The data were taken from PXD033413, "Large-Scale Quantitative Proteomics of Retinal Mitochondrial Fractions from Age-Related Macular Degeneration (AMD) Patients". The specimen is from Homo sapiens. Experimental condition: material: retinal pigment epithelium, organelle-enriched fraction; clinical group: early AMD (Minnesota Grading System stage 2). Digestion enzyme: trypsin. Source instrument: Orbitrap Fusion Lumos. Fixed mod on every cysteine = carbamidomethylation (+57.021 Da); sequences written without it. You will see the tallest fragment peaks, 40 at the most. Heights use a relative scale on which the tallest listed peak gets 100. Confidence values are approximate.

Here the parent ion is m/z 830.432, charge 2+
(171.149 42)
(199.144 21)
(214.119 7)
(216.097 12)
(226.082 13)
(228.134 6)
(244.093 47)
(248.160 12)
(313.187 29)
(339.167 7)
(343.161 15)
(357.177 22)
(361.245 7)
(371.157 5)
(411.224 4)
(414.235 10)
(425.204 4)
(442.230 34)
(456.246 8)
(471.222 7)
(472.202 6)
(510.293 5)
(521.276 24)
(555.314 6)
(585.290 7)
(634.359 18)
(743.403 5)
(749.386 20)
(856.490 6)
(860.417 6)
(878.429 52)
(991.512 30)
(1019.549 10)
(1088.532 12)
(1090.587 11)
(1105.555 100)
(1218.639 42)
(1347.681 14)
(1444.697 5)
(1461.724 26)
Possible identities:
- VVNEINIEDLCLTK: 99%
Mods: only the fixed ones
Elemental formula: C71H122N18O25S
Matched intensity: 93%
Assignments:
(171.149 42) = a2+
(199.144 21) = b2+
(214.119 7) = VN internal
(216.097 12) = NE-CO internal
(226.082 13) = NE-H2O internal
(228.134 6) = IN internal
(244.093 47) = NE internal
(248.160 12) = y2+
(313.187 29) = b3+
(339.167 7) = NEI-H2O internal
(343.161 15) = VNE internal
(357.177 22) = NEI internal
(361.245 7) = y3+
(371.157 5) = ?
(411.224 4) = ?
(414.235 10) = a4+
(425.204 4) = b4-NH3+
(442.230 34) = b4+
(456.246 8) = VNEI internal
(471.222 7) = NEIN internal
(472.202 6) = NIED internal
(510.293 5) = ?
(521.276 24) = y4+
(555.314 6) = b5+
(585.290 7) = ?
(634.359 18) = y5+
(743.403 5) = ?
(749.386 20) = y6+
(856.490 6) = ?
(860.417 6) = y7-H2O+
(878.429 52) = y7+
(991.512 30) = y8+
(1019.549 10) = ?
(1088.532 12) = y9-NH3+
(1090.587 11) = ?
(1105.555 100) = y9+
(1218.639 42) = y10+
(1347.681 14) = y11+
(1444.697 5) = y12-NH3+
(1461.724 26) = y12+